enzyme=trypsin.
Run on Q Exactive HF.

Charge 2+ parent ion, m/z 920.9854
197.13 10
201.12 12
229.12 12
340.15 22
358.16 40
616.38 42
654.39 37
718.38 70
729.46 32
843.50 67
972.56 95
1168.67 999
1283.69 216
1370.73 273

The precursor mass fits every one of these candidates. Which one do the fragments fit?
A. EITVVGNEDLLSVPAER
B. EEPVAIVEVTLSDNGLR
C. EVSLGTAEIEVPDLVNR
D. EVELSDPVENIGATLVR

The answer is D.

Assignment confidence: confident
Explained peaks:
197.13  internal PV
201.12  a2
229.12  b2
340.15  b3-H2O
358.16  b3
616.38  y6
729.46  y7
843.50  y8
972.56  y9
1168.67  y11
1283.69  y12
1370.73  y13